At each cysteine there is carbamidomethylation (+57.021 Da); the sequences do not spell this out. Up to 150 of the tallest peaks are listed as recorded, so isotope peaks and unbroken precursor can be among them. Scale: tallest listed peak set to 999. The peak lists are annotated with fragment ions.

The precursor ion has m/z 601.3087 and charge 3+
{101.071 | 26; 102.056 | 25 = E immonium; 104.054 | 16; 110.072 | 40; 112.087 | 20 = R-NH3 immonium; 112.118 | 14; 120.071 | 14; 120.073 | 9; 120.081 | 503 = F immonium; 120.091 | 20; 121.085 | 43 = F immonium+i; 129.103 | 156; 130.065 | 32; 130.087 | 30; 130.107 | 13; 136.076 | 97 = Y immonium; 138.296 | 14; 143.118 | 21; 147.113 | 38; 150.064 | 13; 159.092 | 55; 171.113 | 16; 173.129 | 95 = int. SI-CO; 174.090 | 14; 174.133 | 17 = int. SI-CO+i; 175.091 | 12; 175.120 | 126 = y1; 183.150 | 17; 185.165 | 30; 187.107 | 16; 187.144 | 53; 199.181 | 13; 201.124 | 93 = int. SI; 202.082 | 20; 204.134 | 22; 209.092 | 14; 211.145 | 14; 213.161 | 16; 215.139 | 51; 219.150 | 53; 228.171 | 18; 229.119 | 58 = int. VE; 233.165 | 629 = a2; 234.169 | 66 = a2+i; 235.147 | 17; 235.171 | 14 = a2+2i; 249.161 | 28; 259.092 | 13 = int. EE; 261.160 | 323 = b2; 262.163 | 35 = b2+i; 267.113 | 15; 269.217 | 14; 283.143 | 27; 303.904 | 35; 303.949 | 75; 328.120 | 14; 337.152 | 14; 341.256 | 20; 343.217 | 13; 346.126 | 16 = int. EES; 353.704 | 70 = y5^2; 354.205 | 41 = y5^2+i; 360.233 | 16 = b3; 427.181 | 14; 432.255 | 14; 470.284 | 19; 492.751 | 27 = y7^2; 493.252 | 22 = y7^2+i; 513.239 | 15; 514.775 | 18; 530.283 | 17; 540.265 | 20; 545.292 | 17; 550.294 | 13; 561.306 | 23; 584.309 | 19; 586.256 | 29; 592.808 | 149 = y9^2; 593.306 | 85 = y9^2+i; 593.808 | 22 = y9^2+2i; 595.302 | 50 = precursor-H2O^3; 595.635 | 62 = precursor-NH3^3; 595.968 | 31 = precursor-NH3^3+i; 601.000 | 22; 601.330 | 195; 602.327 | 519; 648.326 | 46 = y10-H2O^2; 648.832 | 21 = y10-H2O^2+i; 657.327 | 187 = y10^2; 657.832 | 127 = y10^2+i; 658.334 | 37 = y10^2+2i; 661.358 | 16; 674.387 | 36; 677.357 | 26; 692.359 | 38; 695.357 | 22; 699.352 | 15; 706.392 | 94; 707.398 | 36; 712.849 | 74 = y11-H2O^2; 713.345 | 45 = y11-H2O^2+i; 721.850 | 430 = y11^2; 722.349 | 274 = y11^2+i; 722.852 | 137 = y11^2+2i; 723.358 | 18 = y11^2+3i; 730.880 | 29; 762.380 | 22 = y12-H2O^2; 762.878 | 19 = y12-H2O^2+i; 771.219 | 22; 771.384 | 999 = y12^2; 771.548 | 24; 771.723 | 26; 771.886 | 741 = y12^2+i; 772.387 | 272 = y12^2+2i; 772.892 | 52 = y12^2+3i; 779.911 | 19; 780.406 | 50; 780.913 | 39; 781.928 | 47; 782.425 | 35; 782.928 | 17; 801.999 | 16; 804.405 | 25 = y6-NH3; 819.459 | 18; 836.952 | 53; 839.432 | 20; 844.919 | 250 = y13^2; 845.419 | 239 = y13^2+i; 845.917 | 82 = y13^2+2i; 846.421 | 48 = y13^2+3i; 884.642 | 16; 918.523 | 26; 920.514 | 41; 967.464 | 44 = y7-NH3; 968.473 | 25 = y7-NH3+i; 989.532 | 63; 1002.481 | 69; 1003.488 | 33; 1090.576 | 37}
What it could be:
1. LFVEESIYDEFVRR | firm, 99%
Theoretical neutral mass: 1800.9046 Da; Error: -0.2 ppm; Share of listed intensity explained: 69%; Bond coverage: 8 of 13; Protein match: Aldehyde dehydrogenase, cytosolic 1 (Aldh1a7, O35945); Taxon: Mus musculus; Precursor neutral mass: 1800.904 Da; Stretches of unproven order: S6-I7, Y8-D9, E10-R13

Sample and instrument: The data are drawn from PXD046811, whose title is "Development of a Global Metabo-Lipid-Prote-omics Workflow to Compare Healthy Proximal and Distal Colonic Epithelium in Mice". The specimen is from Mus musculus. Conditions of this sample: genotype: wild type; health: healthy. The peptides result from digestion with trypsin. Recorded with HCD fragmentation (instrument: Q Exactive HF-X).